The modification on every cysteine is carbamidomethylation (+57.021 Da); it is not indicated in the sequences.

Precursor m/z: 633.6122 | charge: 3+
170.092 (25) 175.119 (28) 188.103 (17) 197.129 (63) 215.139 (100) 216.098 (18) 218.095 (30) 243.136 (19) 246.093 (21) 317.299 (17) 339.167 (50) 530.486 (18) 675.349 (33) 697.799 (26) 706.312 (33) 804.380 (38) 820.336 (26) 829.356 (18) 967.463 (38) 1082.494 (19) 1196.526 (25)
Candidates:
1. EINMNTNDYEENEKR - 0.99
Elemental formula: C76H119N23O32S; Monoisotopic mass: 1897.8112 Da; Error: +1.9 ppm; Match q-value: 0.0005; Neutral mass: 1897.815 Da
Annotation: 175.119 y1+, 188.103 NT-CO internal, 215.139 a2+, 216.098 NT internal, 243.136 b2+, 246.093 NM internal, 339.167 b3-H2O+, 675.349 y5+, 697.799 y11-NH3++, 706.312 y11++, 804.380 y6+, 820.336 y13-NH3++, 967.463 y7+, 1082.494 y8+, 1196.526 y9+

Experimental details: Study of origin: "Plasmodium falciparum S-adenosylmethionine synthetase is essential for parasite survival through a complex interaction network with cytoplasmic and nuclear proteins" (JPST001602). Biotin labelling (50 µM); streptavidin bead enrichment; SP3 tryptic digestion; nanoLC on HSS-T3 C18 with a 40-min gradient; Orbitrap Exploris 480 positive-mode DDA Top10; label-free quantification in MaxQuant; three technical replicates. Sample conditions: organism: Plasmodium falciparum; strain: NF54; extract: streptavidin pull-down of biotinylated proteins; method: nanoLC-MS/MS Orbitrap Exploris 480 DDA positive mode. Proteolytic enzyme: trypsin. Fragmentation mode: HCD.